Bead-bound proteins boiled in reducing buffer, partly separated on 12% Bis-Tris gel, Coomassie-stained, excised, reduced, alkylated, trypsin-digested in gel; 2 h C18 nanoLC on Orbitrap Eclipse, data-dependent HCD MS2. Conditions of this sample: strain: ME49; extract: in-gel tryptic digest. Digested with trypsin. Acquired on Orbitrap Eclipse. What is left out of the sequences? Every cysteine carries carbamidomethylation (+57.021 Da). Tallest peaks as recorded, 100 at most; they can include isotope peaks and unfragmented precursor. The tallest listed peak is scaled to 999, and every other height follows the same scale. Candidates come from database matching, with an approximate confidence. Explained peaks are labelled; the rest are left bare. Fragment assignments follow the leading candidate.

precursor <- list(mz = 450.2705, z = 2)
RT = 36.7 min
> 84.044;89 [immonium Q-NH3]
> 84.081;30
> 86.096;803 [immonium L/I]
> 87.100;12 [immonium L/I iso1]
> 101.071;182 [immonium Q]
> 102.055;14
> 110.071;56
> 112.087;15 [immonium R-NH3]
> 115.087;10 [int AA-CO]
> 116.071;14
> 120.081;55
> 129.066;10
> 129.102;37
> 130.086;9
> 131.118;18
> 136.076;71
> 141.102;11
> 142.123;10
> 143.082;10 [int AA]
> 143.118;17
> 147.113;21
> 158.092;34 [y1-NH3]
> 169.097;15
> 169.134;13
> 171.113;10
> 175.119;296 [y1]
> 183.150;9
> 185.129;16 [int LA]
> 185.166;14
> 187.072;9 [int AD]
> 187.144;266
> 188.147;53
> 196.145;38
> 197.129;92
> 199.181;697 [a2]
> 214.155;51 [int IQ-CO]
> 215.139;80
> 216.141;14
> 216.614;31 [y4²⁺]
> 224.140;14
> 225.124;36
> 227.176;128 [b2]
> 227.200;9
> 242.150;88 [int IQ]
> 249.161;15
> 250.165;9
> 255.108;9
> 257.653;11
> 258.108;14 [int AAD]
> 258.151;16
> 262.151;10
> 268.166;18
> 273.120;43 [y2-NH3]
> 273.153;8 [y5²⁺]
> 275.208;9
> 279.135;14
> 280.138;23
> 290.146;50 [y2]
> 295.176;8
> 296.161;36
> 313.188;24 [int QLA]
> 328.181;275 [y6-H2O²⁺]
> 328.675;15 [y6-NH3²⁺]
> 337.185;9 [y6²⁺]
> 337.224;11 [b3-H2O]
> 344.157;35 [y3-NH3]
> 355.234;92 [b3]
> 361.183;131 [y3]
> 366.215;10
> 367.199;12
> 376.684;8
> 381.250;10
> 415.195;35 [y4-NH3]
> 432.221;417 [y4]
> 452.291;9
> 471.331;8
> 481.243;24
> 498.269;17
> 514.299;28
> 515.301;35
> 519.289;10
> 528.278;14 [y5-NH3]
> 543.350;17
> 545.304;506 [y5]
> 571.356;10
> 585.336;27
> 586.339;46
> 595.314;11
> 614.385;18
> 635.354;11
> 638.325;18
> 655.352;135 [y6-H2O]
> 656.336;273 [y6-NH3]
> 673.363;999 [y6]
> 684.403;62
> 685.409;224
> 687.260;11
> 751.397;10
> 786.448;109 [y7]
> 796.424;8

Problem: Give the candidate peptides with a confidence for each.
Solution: LIQLAADR, probability 0.99

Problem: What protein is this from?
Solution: 60S ribosomal protein L7a, putative (TGME49_313560, A0A125YHF9), residues 35 to 42.

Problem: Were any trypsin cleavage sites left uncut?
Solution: Zero missed sites.